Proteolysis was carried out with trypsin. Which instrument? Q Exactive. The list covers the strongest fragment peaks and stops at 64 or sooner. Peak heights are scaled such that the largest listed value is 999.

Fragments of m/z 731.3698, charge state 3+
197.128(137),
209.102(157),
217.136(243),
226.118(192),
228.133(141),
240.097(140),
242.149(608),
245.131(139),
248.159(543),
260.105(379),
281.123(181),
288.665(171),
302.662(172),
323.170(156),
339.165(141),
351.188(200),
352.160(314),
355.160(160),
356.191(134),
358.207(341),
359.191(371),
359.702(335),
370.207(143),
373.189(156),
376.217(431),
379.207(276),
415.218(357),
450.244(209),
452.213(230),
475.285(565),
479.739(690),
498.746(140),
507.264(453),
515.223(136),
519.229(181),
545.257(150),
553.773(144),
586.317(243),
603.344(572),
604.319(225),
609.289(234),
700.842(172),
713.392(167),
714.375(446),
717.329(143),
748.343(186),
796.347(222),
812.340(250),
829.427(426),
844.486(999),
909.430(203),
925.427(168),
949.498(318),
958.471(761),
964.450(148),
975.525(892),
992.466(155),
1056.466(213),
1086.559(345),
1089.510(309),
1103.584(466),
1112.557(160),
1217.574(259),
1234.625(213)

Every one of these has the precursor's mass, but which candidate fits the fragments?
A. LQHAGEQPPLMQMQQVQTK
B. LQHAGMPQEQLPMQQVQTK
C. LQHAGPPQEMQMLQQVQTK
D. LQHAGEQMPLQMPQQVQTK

Choice C, LQHAGPPQEMQMLQQVQTK. For the b and y ions, the match counts are 11 for A, 9 for B, 23 for C and 9 for D.

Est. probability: 99%
Peak annotations: internal HA = 209.102 | internal PQ = 226.118 | internal QV = 228.133 | b2 = 242.149 | b5-H2O²⁺ = 245.131 | y2 = 248.159 | internal MQ = 260.105 | b6²⁺ = 302.662 | internal PPQ = 323.170 | b7²⁺ = 351.188 | internal PQE = 355.160 | internal QQV = 356.191 | y3-H2O = 358.207 | y3-NH3 = 359.191 | internal LQQ = 370.207 | internal QML = 373.189 | y3 = 376.217 | b3 = 379.207 | b8²⁺ = 415.218 | b4 = 450.244 | internal PPQE = 452.213 | y4 = 475.285 | b9²⁺ = 479.739 | b5 = 507.264 | b10²⁺ = 545.257 | y5 = 603.344 | b6 = 604.319 | b11²⁺ = 609.289 | y6-H2O = 713.392 | y6-NH3 = 714.375 | b8 = 829.427 | y7 = 844.486 | b9 = 958.471 | b17-NH3²⁺ = 964.450 | y8 = 975.525 | y9-NH3 = 1086.559 | b10 = 1089.510 | y9 = 1103.584 | b11 = 1217.574 | y10 = 1234.625